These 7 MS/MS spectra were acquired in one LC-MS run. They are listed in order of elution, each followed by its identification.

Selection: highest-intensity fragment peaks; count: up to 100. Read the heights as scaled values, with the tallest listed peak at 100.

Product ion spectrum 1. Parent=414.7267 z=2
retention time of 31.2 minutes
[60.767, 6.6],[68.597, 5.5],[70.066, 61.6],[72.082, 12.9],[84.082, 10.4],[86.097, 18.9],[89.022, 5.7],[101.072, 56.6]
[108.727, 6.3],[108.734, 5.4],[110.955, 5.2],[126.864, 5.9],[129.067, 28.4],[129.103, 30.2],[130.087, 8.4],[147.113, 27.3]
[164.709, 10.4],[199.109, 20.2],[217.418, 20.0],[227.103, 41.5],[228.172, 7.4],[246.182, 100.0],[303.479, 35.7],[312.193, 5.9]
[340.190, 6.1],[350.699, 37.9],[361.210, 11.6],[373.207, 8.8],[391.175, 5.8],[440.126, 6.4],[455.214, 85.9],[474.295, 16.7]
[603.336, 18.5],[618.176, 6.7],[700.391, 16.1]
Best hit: GAPEIDVK [near certain]
Cleavages seen: 6 of 7
Protein: Glycine--tRNA ligase (GlyRS, Q9VUK8)
Residues: 117-124
Ions assigned: y1 = 147.11, y2 = 246.18, y3 = 361.21, y4 = 474.30, y5 = 603.34, y6 = 700.39, y6++ = 350.70, b2 = 129.07, y1-H2O = 129.10, y1-NH3 = 130.09, y2-H2O = 228.17, a2 = 101.07, int(PE-CO) = 199.11, int(PE) = 227.10, int(PEI) = 340.19, int(PEID) = 455.21, immonium P = 70.07, immonium V = 72.08, immonium K-NH3 = 84.08, immonium L/I = 86.10

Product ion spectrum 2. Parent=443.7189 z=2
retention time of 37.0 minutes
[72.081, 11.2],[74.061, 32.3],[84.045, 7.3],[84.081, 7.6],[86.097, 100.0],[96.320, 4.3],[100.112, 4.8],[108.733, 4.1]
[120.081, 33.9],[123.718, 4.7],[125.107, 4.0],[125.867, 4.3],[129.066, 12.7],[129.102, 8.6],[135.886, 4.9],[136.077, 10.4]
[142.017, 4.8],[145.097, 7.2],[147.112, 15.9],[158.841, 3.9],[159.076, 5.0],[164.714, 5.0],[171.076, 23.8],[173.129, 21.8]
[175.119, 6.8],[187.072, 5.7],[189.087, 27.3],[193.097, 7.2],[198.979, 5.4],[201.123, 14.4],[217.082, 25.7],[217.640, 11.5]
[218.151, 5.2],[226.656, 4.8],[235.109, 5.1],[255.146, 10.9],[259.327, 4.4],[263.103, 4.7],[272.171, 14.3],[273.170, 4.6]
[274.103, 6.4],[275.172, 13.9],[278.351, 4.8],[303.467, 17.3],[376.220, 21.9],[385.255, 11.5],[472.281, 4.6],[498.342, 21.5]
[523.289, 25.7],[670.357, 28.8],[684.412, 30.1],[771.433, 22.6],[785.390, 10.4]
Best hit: TDFFTGAK [near certain]
Cleavages seen: 7 of 7
Protein: Nuclear migration protein nudC (nudC, Q9VVA6)
Residues: 38-45
Ions assigned: y1 = 147.11, y2 = 218.15, y3 = 275.17, y4 = 376.22, y5 = 523.29, y6 = 670.36, y7 = 785.39, b2 = 217.08, y1-H2O = 129.10, y2-NH3 = 201.12, a1 = 74.06, a2 = 189.09, immonium K-NH3 = 84.08, immonium F = 120.08

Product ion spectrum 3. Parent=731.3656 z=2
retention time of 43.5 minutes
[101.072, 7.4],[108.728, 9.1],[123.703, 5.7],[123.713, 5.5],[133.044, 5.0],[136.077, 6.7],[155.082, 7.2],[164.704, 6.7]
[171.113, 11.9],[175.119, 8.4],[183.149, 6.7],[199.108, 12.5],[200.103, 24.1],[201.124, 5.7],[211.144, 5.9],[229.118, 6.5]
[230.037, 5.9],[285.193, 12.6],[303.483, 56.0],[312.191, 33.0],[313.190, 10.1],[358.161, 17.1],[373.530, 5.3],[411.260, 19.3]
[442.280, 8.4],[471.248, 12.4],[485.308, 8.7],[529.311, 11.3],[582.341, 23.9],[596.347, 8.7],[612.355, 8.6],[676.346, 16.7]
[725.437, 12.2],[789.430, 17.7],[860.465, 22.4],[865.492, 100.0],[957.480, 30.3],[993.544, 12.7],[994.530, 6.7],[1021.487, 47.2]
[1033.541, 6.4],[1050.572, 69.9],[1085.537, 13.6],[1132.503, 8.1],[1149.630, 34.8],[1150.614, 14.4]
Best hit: GAALQC[+58.0055]AIM[+15.9949]SPAVR [very likely]
Protein: Hsc70Cb, isoform G (Hsp110, M9MSL3)
Residues: 372-385
Ions assigned: y1 = 175.12, y4 = 442.28, y5 = 529.31, y6 = 676.35, y7 = 789.43, y8 = 860.47, y9 = 1021.49, b3 = 200.10, b4 = 313.19, y7-CH4SO = 725.44, y9-CH4SO = 957.48, y10-CH4SO = 1085.54, y10-NH3 = 1132.50, a2 = 101.07, a4 = 285.19

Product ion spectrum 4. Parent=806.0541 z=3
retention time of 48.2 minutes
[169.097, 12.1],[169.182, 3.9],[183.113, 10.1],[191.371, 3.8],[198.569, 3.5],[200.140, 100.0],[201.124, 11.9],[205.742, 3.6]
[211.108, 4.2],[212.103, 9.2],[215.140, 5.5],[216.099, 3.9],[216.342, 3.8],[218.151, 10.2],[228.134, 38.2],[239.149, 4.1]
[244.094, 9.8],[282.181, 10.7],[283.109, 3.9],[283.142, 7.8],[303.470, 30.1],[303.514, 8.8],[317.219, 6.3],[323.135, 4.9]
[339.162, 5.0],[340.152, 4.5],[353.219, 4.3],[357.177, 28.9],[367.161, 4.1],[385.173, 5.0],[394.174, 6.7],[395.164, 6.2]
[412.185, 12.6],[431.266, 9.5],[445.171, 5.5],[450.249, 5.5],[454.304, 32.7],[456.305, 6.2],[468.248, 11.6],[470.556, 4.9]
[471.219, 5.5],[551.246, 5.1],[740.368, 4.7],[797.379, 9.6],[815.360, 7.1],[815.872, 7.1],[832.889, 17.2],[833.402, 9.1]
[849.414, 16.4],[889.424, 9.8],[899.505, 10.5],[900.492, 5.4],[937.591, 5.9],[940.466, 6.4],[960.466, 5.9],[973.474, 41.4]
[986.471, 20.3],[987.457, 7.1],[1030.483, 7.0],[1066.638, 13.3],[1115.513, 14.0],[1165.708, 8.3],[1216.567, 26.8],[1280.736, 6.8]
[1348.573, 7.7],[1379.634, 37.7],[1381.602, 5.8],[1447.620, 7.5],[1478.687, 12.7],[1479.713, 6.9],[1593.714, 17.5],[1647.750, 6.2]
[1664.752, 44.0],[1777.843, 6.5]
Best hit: NIENPAIADVYTEHSC[+58.0055]AVNVAK [very likely]
Ions assigned: y2 = 218.15, y3 = 317.22, y4 = 431.27, y8 = 849.41, y9 = 986.47, y10 = 1115.51, y11 = 1216.57, y12 = 1379.63, y13 = 1478.69, y14 = 1593.71, y14++ = 797.38, y15 = 1664.75, y15++ = 832.89, y16 = 1777.84, y16++ = 889.42, y18++ = 973.47, y19++ = 1030.48, b2 = 228.13, b3 = 357.18, b4 = 471.22, y2-NH3 = 201.12, y15-NH3 = 1647.75, b2-NH3 = 211.11, b3-H2O = 339.16, b3-NH3 = 340.15, b5-NH3 = 551.25, a2 = 200.14, int(PA) = 169.10, int(NP) = 212.10, int(EN-CO) = 216.10, int(EN) = 244.09, int(PAI) = 282.18, int(NPA) = 283.14, int(PAIA) = 353.22, int(ENPA) = 412.19, int(PAIAD) = 468.25

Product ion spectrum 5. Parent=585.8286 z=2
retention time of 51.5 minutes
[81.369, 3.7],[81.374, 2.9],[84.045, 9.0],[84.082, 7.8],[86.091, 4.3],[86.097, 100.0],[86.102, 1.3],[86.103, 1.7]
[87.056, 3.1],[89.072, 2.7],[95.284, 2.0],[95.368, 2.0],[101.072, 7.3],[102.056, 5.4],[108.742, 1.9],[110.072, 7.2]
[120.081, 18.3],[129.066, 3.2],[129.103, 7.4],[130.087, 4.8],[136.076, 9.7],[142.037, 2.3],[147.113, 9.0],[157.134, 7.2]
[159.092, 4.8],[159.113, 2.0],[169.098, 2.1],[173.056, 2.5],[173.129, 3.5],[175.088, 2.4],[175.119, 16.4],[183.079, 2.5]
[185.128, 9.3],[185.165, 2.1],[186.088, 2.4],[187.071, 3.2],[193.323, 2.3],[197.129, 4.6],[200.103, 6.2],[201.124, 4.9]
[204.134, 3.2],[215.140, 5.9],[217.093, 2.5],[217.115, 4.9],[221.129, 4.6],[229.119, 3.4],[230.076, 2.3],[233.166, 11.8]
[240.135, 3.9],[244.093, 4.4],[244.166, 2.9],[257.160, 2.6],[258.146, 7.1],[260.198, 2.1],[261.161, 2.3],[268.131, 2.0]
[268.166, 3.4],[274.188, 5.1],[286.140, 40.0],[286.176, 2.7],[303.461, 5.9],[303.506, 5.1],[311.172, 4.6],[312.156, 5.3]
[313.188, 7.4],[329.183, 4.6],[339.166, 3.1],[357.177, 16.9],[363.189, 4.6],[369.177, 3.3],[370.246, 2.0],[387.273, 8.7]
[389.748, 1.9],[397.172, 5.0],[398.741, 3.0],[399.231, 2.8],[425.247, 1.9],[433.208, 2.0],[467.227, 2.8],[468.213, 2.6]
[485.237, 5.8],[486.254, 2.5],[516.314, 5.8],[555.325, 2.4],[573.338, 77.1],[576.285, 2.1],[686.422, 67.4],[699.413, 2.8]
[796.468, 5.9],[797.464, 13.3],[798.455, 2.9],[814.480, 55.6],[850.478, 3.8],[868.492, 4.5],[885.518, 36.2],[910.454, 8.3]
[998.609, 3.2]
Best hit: GDLAQIGELVR [near certain]
Cleavages seen: 9 of 10
Protein: 26S proteasome non-ATPase regulatory subunit 9 (CG9588, Q9VFS8)
Residues: 164-174
Ions assigned: y1 = 175.12, y2 = 274.19, y3 = 387.27, y4 = 516.31, y5 = 573.34, y6 = 686.42, y7 = 814.48, y8 = 885.52, y9 = 998.61, b2 = 173.06, b3 = 286.14, b4 = 357.18, b5 = 485.24, y2-NH3 = 257.16, y3-NH3 = 370.25, y5-H2O = 555.33, y7-H2O = 796.47, y7-H2O++ = 398.74, y7-NH3++ = 399.23, y8-NH3 = 868.49, b3-H2O = 268.13, b4-H2O = 339.17, b5-H2O = 467.23, b5-NH3 = 468.21, a3 = 258.15, a4 = 329.18, int(LA-CO) = 157.13, int(LA) = 185.13, int(GE) = 187.07, int(AQ) = 200.10, int(DL-CO) = 201.12, int(DL) = 229.12, int(LAQ) = 313.19, immonium E-H2O = 84.05, immonium L/I = 86.10, immonium Q = 101.07, immonium E = 102.06

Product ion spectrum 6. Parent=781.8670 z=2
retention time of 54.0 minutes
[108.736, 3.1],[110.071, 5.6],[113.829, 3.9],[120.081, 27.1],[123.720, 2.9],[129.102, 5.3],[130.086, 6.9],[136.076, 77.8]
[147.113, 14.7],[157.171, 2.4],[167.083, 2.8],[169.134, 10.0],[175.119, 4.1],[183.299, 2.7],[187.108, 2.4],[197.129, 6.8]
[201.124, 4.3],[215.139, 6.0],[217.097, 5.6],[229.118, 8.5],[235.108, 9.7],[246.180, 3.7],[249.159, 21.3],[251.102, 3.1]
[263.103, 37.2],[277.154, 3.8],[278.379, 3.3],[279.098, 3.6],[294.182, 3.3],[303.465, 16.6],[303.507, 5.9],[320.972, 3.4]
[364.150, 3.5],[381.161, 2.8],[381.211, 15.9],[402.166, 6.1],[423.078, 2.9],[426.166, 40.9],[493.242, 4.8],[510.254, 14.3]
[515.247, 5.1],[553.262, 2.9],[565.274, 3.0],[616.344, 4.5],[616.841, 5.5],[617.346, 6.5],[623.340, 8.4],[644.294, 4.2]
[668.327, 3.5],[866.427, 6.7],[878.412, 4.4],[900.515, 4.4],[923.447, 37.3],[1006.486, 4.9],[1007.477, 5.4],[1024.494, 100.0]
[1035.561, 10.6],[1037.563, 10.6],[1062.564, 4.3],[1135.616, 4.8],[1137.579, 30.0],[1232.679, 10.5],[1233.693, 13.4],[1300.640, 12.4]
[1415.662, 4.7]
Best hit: FDYITGNEIESFK [very likely]
Cleavages seen: 11 of 12
Protein: Serine-threonine kinase receptor-associated protein (wmd, Q9W1N4)
Residues: 254-266
Ions assigned: y1 = 147.11, y2 = 294.18, y3 = 381.21, y4 = 510.25, y5 = 623.34, y7 = 866.43, y8 = 923.45, y9 = 1024.49, y10 = 1137.58, y11 = 1300.64, y12 = 1415.66, b2 = 263.10, b3 = 426.17, y1-H2O = 129.10, y1-NH3 = 130.09, y2-NH3 = 277.15, y9-H2O = 1006.49, y9-NH3 = 1007.48, a2 = 235.11, int(IT-H2O) = 197.13, int(IT) = 215.14, int(DY-CO) = 251.10, int(DY) = 279.10, int(ESF) = 364.15, immonium F = 120.08, immonium Y = 136.08

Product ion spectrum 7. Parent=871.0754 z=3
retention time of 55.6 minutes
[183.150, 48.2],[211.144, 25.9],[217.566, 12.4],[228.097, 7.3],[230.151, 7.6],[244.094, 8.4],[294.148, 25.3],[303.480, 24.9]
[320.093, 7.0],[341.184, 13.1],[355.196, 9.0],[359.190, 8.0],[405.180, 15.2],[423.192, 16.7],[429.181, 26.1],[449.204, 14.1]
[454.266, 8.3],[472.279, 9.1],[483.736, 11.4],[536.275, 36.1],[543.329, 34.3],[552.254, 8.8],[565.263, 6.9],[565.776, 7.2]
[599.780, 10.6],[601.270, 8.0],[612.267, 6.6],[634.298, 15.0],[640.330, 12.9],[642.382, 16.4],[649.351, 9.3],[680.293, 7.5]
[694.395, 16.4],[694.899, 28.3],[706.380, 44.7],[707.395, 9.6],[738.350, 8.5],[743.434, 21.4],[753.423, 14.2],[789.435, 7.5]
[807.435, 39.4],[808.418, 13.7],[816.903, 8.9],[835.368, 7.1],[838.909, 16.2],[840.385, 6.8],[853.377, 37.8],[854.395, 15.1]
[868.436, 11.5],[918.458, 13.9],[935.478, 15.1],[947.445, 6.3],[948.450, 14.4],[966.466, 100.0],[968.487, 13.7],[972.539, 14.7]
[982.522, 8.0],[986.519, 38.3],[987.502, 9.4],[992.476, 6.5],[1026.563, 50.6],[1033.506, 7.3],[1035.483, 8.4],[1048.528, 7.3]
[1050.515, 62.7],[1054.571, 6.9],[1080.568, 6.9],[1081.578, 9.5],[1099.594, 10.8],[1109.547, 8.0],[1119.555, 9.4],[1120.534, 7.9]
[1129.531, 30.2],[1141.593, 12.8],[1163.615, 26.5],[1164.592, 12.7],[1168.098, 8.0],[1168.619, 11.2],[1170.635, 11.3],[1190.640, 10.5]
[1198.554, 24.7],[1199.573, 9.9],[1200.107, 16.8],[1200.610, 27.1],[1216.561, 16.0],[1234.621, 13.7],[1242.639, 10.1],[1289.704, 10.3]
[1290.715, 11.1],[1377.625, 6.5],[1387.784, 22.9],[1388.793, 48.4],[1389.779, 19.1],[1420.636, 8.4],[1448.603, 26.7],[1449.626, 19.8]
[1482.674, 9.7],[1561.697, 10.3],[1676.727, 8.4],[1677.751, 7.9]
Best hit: AATNGHSVDIYSC[+58.0055]ALDQTGLLEM[+15.9949]K [very likely]
Protein: Protein transport protein SEC23 (Sec23, A0A0B4K5Z8)
Residues: 346-369
Ions assigned: y2 = 294.15, y3 = 423.19, y4 = 536.28, y5 = 649.35, y6 = 706.38, y7 = 807.44, y8 = 935.48, y9 = 1050.52, y10 = 1163.62, y11 = 1234.62, y13 = 1482.67, b6 = 552.25, b8 = 738.35, b9 = 853.38, b10 = 966.47, b10++ = 483.74, b11 = 1129.53, b11++ = 565.26, b12 = 1216.56, b14 = 1448.60, b15 = 1561.70, b16 = 1676.73, y2-CH4SO = 230.15, y3-CH4SO = 359.19, y3-H2O = 405.18, y4-CH4SO = 472.28, y6-CH4SO = 642.38, y7-CH4SO = 743.43, y8-NH3 = 918.46, y9-CH4SO = 986.52, y9-NH3 = 1033.51, y10-CH4SO = 1099.59, y11-CH4SO = 1170.64, y12-H2O = 1377.63, b9-H2O = 835.37, b10-H2O = 948.45, b12-H2O = 1198.55, b12-H2O++ = 599.78, b13-H2O++ = 680.29, int(DQ) = 244.09, int(SC[+58.0055]A) = 320.09

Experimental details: Origin (species): Drosophila melanogaster. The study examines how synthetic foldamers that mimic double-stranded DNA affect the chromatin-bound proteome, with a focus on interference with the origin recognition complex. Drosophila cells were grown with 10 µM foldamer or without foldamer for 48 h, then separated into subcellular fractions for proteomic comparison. Proteins were subjected to digestion with trypsin. The peptide ions were fragmented by HCD; the mass spectrometer was Q Exactive HF.